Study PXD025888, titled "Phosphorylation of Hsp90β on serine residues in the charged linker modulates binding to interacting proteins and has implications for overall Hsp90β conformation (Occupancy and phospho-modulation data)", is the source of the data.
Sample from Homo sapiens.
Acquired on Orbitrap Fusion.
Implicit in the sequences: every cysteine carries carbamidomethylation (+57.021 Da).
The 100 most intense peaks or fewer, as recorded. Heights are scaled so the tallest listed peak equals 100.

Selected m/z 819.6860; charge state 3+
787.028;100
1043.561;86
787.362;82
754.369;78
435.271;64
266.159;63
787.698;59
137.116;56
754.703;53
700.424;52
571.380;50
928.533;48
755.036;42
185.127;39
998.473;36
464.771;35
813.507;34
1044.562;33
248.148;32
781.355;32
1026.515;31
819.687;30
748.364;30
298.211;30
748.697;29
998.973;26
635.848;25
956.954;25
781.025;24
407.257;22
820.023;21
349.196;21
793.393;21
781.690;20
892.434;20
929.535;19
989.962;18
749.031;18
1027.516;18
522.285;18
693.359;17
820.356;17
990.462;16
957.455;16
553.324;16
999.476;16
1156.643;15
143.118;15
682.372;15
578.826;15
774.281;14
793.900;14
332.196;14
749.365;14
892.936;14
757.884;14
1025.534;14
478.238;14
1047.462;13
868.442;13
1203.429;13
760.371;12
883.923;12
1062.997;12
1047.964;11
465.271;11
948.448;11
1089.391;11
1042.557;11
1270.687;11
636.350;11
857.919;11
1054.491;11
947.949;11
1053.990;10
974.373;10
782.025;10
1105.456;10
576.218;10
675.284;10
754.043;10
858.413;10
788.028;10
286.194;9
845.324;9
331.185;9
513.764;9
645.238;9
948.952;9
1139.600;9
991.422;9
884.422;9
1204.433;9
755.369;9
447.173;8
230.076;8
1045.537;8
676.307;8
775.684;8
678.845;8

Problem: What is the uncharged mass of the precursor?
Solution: Evaluating 3 × (m/z − 1.00728) gives 2456.036 Da.

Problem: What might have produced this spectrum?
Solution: K[Label:13C(6)15N(2)]ET[Phospho]ES[Phospho]EAEDNLDDLEK[Label:13C(6)15N(2)]HLR[Label:13C(6)15N(4)] - confident

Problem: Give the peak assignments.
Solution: 185.127: y1, 298.211: y2, 435.271: y3, 571.380: y4, 286.194: y4(2+), 700.424: y5, 813.507: y6, 407.257: y6(2+), 928.533: y7, 464.771: y7(2+), 1043.561: y8, 522.285: y8(2+), 1156.643: y9, 578.826: y9(2+), 1270.687: y10, 635.848: y10(2+), 693.359: y11(2+), 757.884: y12(2+), 857.919: y14(2+), 266.159: b2, 447.173: b3, 576.218: b4, 892.434: y15-H3PO4(2+), 956.954: y16-H3PO4(2+), 1047.462: y17-H3PO4(2+), 248.148: b2-H2O, 349.196: b3-H3PO4, 478.238: b4-H3PO4, 645.238: b5-H3PO4, 774.281: b6-H3PO4, 845.324: b7-H3PO4, 1089.391: b9-H3PO4, 1203.429: b10-H3PO4, 787.028: precursor-H3PO4(3+), 819.687: precursor(3+), 230.076: internal DN, 465.271: y7(2+) 13C, 636.350: y10(2+) 13C, 787.362: precursor-H3PO4(3+) 13C, 787.698: precursor-H3PO4(3+) 13C2, 788.028: precursor-H3PO4(3+) 13C3, 820.023: precursor(3+) 13C, 820.356: precursor(3+) 13C2, 858.413: y14(2+) 13C, 892.936: y15-H3PO4(2+) 13C, 929.535: y7 13C, 957.455: y16-H3PO4(2+) 13C, 1044.562: y8 13C, 1047.964: y17-H3PO4(2+) 13C, 1204.433: b10-H3PO4 13C

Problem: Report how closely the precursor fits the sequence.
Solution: Calculated m/z: 819.6858; error: +0.2 ppm.

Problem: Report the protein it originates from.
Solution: Serine/arginine repetitive matrix protein 1 (SRRM1, Q8IYB3), residues 870 to 888.

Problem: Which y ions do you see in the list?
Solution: y1, y2, y3, y4, y5, y6, y7, y8, y9, y10, y11, y12 and y14.